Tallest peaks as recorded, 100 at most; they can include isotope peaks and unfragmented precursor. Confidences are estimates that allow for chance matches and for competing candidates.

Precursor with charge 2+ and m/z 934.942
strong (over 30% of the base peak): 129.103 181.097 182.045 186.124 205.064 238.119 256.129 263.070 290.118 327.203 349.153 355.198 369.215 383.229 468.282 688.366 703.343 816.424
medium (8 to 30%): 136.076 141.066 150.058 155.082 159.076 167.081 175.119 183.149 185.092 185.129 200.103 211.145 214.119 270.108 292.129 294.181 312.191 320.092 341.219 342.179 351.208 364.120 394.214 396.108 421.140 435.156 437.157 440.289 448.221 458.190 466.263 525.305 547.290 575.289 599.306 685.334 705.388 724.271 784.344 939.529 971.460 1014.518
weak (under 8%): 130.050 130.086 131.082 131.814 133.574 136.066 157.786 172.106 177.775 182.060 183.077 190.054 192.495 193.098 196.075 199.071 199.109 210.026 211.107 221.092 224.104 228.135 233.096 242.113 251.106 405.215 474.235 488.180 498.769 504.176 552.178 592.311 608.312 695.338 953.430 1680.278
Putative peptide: IPSAVGYQPTLATDM[Oxidation]GTM
Certainty: 0.99
Other possibilities: none close
Modifications: oxidation on M15; Formula: C80H129N19O28S2; Calculated mass: 1867.8696 Da; Matched intensity: 50%; Backbone bonds with an ion: 9 of 17; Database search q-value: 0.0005; Precursor neutral mass: 1867.869 Da; Cleavage: one end was not made by the enzyme; Order not shown by the fragments: I1-P2, S3-A4, P9-T10, L11-G16
Ion assignments: 355.198 [int PSAV], 816.424 [b8], 256.129 [int PSA], 238.119 [int PSA-H2O], 369.215 [b4], 468.282 [b5], 290.118 [y3-H2O], 383.229 [int PTLA], 349.153 [int GYQ], 688.366 [b7], 136.076 [immonium Y], 150.058 [y1], 440.289 [a5], 364.120 [int TDM[Oxidation]], 183.149 [a2], 599.306 [int PTLATD], 320.092 [int DM[Oxidation]G], 294.181 [int PTL-H2O], 312.191 [int PTL], 341.219 [a4], 421.140 [int TDM[Oxidation]G], 525.305 [b6], 211.145 [b2], 437.157 [y4-H2O], 435.156 [int ATDM[Oxidation]], 724.271 [y7-H2O], 448.221 [int VGYQ], 1014.518 [b10], 552.178 [y5-H2O], 251.106 [y2], 228.135 [int AVG], 233.096 [y2-H2O]

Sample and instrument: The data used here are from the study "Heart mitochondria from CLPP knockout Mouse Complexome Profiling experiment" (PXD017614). Material from Mus musculus was analysed. Enzymatic digestion was performed using trypsin. For these measurements the instrument was Q Exactive. Note that fragments of known charge are reported as if singly charged.